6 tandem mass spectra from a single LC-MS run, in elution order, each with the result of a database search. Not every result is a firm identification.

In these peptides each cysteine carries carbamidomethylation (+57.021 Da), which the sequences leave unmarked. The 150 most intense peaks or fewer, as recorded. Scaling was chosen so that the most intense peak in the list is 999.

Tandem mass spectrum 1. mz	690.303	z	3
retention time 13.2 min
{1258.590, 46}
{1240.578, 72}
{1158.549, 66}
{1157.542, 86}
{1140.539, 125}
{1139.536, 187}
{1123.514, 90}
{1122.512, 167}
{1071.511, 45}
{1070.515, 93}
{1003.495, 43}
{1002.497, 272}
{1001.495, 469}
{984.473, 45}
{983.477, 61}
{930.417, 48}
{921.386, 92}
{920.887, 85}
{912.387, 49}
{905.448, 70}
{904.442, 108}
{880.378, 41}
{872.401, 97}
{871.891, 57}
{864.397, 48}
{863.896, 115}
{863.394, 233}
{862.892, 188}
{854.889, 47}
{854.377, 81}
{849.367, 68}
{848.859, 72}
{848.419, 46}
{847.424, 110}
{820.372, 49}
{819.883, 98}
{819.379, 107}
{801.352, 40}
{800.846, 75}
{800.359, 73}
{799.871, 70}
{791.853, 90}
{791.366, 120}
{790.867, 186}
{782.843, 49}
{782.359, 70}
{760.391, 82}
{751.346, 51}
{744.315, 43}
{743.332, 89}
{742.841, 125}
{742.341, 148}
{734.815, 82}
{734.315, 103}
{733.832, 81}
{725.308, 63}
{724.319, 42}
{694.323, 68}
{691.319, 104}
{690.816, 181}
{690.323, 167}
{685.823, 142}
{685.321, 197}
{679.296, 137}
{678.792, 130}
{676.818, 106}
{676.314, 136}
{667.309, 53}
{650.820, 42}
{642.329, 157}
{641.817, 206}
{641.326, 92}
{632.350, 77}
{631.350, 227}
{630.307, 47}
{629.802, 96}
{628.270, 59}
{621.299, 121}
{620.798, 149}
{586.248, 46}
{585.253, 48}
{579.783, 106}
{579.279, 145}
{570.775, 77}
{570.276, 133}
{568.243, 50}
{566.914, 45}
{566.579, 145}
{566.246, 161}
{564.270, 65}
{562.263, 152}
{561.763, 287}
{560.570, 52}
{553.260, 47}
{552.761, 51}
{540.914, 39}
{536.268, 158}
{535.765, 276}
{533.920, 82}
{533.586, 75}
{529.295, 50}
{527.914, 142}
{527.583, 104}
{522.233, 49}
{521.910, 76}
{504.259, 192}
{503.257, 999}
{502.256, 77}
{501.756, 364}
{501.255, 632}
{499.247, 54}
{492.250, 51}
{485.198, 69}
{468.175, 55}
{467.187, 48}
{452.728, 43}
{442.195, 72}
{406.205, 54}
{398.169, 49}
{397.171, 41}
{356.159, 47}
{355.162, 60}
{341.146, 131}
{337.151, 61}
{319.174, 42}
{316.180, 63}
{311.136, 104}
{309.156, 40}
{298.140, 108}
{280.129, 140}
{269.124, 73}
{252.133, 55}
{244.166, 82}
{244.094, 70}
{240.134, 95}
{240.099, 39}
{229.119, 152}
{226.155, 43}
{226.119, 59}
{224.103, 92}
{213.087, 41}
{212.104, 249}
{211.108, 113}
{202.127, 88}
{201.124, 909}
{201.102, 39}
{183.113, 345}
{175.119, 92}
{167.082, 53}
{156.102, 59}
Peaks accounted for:
m/z 175.119: y(1) +R
m/z 319.174: y(3) +GS
m/z 406.205: y(4) +S
m/z 503.257: y(5) +P
m/z 252.133: y(5)(2+)
m/z 631.350: y(6) +K
m/z 316.180: y(6)(2+)
m/z 760.391: y(7) +E
m/z 847.424: y(8) +S
m/z 904.442: y(9) +G
m/z 452.728: y(9)(2+)
m/z 1001.495: y(10) +P
m/z 501.255: y(10)(2+)
m/z 628.270: y(12)(2+) +SS[Phospho]
m/z 678.792: y(13)(2+) +T
m/z 848.859: y(16)(2+) +PNE
m/z 585.253: y(17)(3+) +G
m/z 920.887: y(18)(2+) +S
m/z 229.119: b(2) +EV
m/z 983.477: y(10)-H2O
m/z 492.250: y(10)-H2O(2+)
m/z 1070.515: y(11)-H3PO4
m/z 535.765: y(11)-H3PO4(2+)
m/z 1157.542: y(12)-H3PO4
m/z 579.279: y(12)-H3PO4(2+)
m/z 1258.590: y(13)-H3PO4
m/z 629.802: y(13)-H3PO4(2+)
m/z 694.323: y(14)-H3PO4(2+)
m/z 734.315: y(14)-H2O(2+)
m/z 751.346: y(15)-H3PO4(2+)
m/z 799.871: y(16)-H3PO4(2+)
m/z 871.891: y(18)-H3PO4(2+)
m/z 912.387: y(18)-NH3(2+)
m/z 211.108: b(2)-H2O
m/z 298.140: b(3)-H2O
m/z 355.162: b(4)-H2O
m/z 201.124: a(2)
m/z 212.104: internal PN
m/z 226.155: internal KP
m/z 244.094: internal NE
m/z 269.124: internal GPN
m/z 341.146: internal PNE
m/z 356.159: internal SGPN
m/z 398.169: internal GPNE
m/z 442.195: internal PNET
m/z 499.247: internal PGSEK
m/z 202.127: a(2) isotope
m/z 501.756: y(10)(2+) isotope
m/z 502.256: y(10)(2+) 2nd isotope
m/z 504.259: y(5) isotope
m/z 536.268: y(11)-H3PO4(2+) isotope
m/z 579.783: y(12)-H3PO4(2+) isotope
m/z 630.307: y(13)-H3PO4(2+) isotope
m/z 632.350: y(6) isotope
m/z 679.296: y(13)(2+) isotope
m/z 734.815: y(14)-H2O(2+) isotope
m/z 849.367: y(16)(2+) isotope
m/z 905.448: y(9) isotope
m/z 921.386: y(18)(2+) isotope
m/z 984.473: y(10)-H2O isotope
m/z 1002.497: y(10) isotope
m/z 1003.495: y(10) 2nd isotope
m/z 1071.511: y(11)-H3PO4 isotope
m/z 1158.549: y(12)-H3PO4 isotope
Putative IDs:
1) EVSGPNETSS[Phospho]PGSEKPSGSR - high, 98%
Formula: C79H130N25O38P; Monoisotopic mass: 2067.8746 Da; Organism: Mus musculus; Precursor neutral mass: 2067.887 Da

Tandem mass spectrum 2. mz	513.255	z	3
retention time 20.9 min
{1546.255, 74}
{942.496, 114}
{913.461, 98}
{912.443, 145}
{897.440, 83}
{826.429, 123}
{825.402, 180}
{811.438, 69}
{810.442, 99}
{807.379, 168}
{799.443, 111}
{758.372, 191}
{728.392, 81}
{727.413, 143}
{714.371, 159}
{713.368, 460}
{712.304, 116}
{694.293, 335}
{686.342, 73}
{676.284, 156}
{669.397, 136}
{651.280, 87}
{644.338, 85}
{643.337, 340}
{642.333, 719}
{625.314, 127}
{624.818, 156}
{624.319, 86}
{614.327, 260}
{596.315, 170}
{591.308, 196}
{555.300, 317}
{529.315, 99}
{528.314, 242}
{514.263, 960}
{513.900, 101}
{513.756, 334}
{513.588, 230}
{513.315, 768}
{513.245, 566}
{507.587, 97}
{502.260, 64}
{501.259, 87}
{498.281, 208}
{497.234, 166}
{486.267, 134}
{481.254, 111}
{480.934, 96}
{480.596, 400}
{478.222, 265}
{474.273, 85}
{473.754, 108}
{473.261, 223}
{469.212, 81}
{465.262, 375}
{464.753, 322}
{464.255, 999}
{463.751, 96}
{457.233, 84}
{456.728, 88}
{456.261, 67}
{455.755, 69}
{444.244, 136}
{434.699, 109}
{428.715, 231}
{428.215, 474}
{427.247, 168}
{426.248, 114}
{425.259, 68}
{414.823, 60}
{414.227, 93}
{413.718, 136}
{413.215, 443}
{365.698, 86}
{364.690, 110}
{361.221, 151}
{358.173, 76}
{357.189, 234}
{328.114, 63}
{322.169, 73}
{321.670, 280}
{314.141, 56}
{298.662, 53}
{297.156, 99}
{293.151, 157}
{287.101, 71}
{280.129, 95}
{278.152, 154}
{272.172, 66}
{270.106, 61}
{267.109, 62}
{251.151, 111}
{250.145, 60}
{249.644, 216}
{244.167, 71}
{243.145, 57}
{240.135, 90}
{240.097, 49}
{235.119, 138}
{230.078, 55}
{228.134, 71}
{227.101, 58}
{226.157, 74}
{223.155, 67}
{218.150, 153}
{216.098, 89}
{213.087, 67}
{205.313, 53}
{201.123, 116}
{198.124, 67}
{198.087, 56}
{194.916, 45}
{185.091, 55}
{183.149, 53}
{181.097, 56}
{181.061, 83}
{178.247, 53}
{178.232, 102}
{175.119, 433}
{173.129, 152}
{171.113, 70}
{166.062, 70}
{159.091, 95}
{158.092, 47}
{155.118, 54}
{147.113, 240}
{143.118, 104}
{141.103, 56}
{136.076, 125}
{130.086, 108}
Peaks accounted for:
m/z 175.119: y(1) +R
m/z 361.221: y(3) +SV
m/z 498.281: y(4) +H
m/z 249.644: y(4)(2+)
m/z 555.300: y(5) +G
m/z 278.152: y(5)(2+)
m/z 642.333: y(6) +S
m/z 321.670: y(6)(2+)
m/z 713.368: y(7) +A
m/z 357.189: y(7)(2+)
m/z 712.304: b(6)
m/z 825.402: b(7) +L
m/z 158.092: y(1)-NH3
m/z 481.254: y(4)-NH3
m/z 624.319: y(6)-H2O
m/z 426.248: b(4)-H3PO4
m/z 614.327: b(6)-H3PO4
m/z 694.293: b(6)-H2O
m/z 727.413: b(7)-H3PO4
m/z 807.379: b(7)-H2O
m/z 942.496: b(10)-H3PO4
m/z 480.596: prec-H3PO4(3+)
m/z 507.587: prec-NH3(3+)
m/z 198.087: internal ASG-H2O
m/z 216.098: internal ASG
m/z 250.145: y(4)(2+) isotope
m/z 322.169: y(6)(2+) isotope
m/z 480.934: prec-H3PO4(3+) isotope
m/z 643.337: y(6) isotope
m/z 644.338: y(6) 2nd isotope
m/z 714.371: y(7) isotope
Putative IDs:
1) RLS[Phospho]STSLASGHSVR - low, 45%
2) RLSS[Phospho]TSLASGHSVR - low, 40%
3) RLSST[Phospho]SLASGHSVR - very low, 10%
These differ only in where the modification sits.
Organism: Mus musculus; Precursor neutral mass: 1536.743 Da

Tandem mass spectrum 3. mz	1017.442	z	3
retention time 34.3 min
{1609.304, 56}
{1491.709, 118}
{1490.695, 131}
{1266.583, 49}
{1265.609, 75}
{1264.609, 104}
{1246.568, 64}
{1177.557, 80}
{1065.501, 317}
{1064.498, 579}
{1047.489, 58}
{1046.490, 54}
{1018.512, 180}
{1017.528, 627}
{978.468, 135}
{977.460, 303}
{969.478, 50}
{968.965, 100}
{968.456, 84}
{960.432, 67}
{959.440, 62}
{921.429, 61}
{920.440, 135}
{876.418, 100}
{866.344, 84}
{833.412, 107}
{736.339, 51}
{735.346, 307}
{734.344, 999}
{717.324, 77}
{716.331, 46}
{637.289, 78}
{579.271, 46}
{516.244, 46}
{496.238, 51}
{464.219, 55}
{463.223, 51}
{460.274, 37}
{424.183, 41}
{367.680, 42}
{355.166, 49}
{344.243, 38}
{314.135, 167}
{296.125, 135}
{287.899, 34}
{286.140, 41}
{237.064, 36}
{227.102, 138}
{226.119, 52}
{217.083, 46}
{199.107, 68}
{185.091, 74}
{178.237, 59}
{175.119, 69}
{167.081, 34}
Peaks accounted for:
m/z 175.119: y(1) +R
m/z 463.223: y(5)
m/z 637.289: y(7) +SS
m/z 734.344: y(8) +P
m/z 367.680: y(8)(2+)
m/z 833.412: y(9) +V
m/z 920.440: y(10) +S
m/z 977.460: y(11) +G
m/z 1064.498: y(12) +S
m/z 1177.557: y(13) +I
m/z 1264.609: y(14) +S
m/z 1490.695: y(16) +PE
m/z 716.331: y(8)-H2O
m/z 717.324: y(8)-NH3
m/z 959.440: y(11)-H2O
m/z 960.432: y(11)-NH3
m/z 1046.490: y(12)-H2O
m/z 1047.489: y(12)-NH3
m/z 355.166: b(3)-H2O
m/z 314.135: b(6)-NH3(2+)
m/z 217.083: a(2)
m/z 167.081: internal SP-H2O
m/z 185.091: internal SP
m/z 199.107: internal PE-CO
m/z 227.102: internal PE
m/z 735.346: y(8) isotope
m/z 978.468: y(11) isotope
m/z 1065.501: y(12) isotope
m/z 1265.609: y(14) isotope
m/z 1491.709: y(16) isotope
Putative IDs:
1) EDKSPSEESTTTTS[Phospho]PESISGSVPSSGSSGR - very low, 30%
2) EDKS[Phospho]PSEESTTTTSPESISGSVPSSGSSGR - very low, 30%
3) EDKSPS[Phospho]EESTTTTSPESISGSVPSSGSSGR - very low, 10%
4) EDKSPSEES[Phospho]TTTTSPESISGSVPSSGSSGR - very low, 5%
These differ only in where the modification sits.
Precursor neutral mass: 3049.304 Da

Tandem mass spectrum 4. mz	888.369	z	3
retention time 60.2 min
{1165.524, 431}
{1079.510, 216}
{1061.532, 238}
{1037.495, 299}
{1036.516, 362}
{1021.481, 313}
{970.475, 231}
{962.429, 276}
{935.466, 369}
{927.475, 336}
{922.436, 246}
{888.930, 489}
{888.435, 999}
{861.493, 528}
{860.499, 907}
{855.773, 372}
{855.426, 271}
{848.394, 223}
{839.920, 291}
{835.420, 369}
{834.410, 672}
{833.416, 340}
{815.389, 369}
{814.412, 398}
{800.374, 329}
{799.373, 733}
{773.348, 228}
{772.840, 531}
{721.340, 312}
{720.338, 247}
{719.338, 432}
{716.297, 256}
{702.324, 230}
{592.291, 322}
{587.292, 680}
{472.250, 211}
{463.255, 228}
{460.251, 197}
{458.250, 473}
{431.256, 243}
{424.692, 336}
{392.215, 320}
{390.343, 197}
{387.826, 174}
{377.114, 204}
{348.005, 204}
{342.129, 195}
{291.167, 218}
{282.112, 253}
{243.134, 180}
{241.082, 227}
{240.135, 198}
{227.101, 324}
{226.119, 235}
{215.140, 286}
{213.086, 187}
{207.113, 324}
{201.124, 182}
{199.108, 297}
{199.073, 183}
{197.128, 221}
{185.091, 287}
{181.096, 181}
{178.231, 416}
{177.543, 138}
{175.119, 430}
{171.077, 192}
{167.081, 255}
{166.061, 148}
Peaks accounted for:
m/z 291.167: y(3) +GSK
m/z 392.215: y(4) +T
m/z 463.255: y(5) +A
m/z 592.291: y(6) +E
m/z 721.340: y(7) +E
m/z 834.410: y(8) +L
m/z 935.466: y(9) +T
m/z 1036.516: y(10) +T
m/z 377.114: b(3) +CTD
m/z 716.297: b(6) +PEL
m/z 835.420: y(8) isotope
Putative IDs:
1) CTDPELVS[Phospho]PDSGCETTLEEATGSK - medium, 80%
2) CTDPELVSPDS[Phospho]GCETTLEEATGSK - very low, 10%
These differ only in where the modification sits.
Organism: Mus musculus; Precursor neutral mass: 2662.085 Da

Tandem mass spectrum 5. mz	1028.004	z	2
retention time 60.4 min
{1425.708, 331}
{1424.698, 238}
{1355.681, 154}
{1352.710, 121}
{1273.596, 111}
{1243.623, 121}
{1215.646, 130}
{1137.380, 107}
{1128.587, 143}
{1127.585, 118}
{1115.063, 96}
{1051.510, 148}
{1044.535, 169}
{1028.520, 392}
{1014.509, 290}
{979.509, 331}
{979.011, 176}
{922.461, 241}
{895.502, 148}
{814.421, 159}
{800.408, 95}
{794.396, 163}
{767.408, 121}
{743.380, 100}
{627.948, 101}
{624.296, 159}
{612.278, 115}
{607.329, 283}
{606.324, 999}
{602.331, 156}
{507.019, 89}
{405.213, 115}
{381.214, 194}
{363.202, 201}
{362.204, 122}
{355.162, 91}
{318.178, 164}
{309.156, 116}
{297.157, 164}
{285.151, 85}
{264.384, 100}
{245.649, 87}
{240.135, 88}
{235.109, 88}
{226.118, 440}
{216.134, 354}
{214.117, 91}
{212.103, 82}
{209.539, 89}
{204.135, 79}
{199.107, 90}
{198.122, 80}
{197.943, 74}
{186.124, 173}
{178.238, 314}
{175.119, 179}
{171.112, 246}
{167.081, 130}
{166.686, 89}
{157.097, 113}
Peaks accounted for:
m/z 381.214: y(3) +FSK
m/z 606.324: y(5) +PQ
m/z 743.380: y(6) +H
m/z 814.421: y(7) +A
m/z 1014.509: y(9) +AE
m/z 1127.585: y(10) +I
m/z 1355.681: y(12) +LD
m/z 171.112: b(2) +AV
m/z 318.178: b(3) +F
m/z 405.213: b(4) +S
m/z 216.134: y(2)-H2O
m/z 363.202: y(3)-H2O
m/z 1424.698: y(13)-H3PO4
m/z 602.331: b(6)-H3PO4
m/z 979.011: prec-H3PO4(2+)
m/z 607.329: y(5) isotope
m/z 979.509: prec-H3PO4(2+) isotope
m/z 1128.587: y(10) isotope
m/z 1425.708: y(13)-H3PO4 isotope
Putative IDs:
1) AVFSKS[Phospho]LDIAEAHPQFSK - high, 98%
Formula: C90H140N23O30P; Monoisotopic mass: 2053.9874 Da; Organism: Mus musculus; Precursor neutral mass: 2053.993 Da

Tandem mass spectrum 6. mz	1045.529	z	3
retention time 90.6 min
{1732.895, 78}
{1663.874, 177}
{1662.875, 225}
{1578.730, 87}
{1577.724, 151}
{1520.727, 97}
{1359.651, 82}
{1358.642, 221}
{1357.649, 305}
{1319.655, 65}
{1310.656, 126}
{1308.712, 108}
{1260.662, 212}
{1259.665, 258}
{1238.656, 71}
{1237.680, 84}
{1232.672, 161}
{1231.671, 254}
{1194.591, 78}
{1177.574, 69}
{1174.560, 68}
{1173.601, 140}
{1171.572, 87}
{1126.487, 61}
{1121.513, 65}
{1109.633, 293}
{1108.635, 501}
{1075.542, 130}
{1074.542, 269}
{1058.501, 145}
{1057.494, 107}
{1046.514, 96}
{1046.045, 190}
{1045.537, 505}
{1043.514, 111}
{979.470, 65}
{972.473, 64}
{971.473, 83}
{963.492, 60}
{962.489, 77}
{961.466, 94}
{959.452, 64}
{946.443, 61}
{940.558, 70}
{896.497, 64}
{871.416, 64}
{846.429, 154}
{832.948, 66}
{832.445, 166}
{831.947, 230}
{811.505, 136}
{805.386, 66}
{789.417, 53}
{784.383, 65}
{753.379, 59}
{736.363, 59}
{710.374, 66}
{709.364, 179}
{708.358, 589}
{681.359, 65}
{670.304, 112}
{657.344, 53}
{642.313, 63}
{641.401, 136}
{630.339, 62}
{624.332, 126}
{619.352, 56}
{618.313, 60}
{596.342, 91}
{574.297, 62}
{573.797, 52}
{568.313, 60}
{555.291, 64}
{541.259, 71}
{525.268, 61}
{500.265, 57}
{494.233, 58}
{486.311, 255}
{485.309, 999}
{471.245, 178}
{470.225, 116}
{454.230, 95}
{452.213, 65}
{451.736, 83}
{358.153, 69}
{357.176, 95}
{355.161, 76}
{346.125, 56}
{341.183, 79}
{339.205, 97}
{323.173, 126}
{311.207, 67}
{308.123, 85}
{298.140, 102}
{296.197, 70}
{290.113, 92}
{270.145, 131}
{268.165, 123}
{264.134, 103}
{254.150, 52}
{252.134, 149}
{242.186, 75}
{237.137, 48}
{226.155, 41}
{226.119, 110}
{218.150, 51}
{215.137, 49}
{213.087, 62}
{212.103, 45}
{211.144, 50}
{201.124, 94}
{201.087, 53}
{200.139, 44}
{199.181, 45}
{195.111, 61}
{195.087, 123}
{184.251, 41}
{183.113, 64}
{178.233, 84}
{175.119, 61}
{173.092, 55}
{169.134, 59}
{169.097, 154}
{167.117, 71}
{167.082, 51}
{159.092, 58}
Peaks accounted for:
m/z 218.150: y(2) +AK
m/z 485.309: y(5) +PGL
m/z 641.401: y(7) +GV
m/z 811.505: y(9) +GL
m/z 940.558: y(10) +E
m/z 1108.635: y(12) +PA
m/z 1237.680: y(13) +E
m/z 619.352: y(13)(2+)
m/z 1308.712: y(14) +A
m/z 471.245: b(3) +WQR
m/z 1357.649: b(11)
m/z 200.139: y(2)-H2O
m/z 201.124: y(2)-NH3
m/z 1662.875: y(18)-H2O
m/z 831.947: y(18)-H2O(2+)
m/z 708.358: b(6)-H3PO4
m/z 451.736: b(8)-H3PO4(2+)
m/z 500.265: b(9)-H3PO4(2+)
m/z 573.797: b(10)-H3PO4(2+)
m/z 1259.665: b(11)-H3PO4
m/z 630.339: b(11)-H3PO4(2+)
m/z 805.386: b(14)-NH3(2+)
m/z 1045.537: prec(3+)
m/z 252.134: internal PAT-H2O
m/z 254.150: internal GVP
m/z 268.165: internal PGL
m/z 270.145: internal PAT
m/z 298.140: internal AEP
m/z 339.205: internal PGLA
m/z 341.183: internal PATA
m/z 355.161: internal PAEG
m/z 357.176: internal EGLG
m/z 470.225: internal PATAE
m/z 525.268: internal PAEGLG
m/z 541.259: internal PATAEA
m/z 159.092: immonium W
m/z 486.311: y(5) isotope
m/z 574.297: b(10)-H3PO4(2+) isotope
m/z 709.364: b(6)-H3PO4 isotope
m/z 832.445: y(18)-H2O(2+) isotope
m/z 832.948: y(18)-H2O(2+) 2nd isotope
m/z 1109.633: y(12) isotope
m/z 1260.662: b(11)-H3PO4 isotope
m/z 1358.642: b(11) isotope
m/z 1359.651: b(11) 2nd isotope
m/z 1663.874: y(18)-H2O isotope
Putative IDs:
1) WQRPAS[Phospho]PPPFLPATAEAEPAEGLGVPGLAK - fairly high, 90%
Formula: C141H217N36O43P; Monoisotopic mass: 3133.5638 Da; Organism: Mus musculus; Precursor neutral mass: 3133.565 Da

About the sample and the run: organism=Mus musculus. Mice were injected in the cortex or striatum with mouse alpha-synuclein preformed fibrils (PFFs) or monomeric alpha-synuclein as control to model early synucleinopathy. Phosphoproteomics of sensorimotor cortex homogenates 3 months post-injection compares PFF- versus monomer-injected animals for each injection site. Sample conditions: strain: C57; material: sensorimotor cortex homogenate; treatment: monomeric alpha-synuclein (control); time: 3 months post-injection; extract: phosphopeptide enrichment (PolyMAC). Peptides were generated by digestion with trypsin. Instrument and fragmentation method: Orbitrap Fusion Lumos, HCD.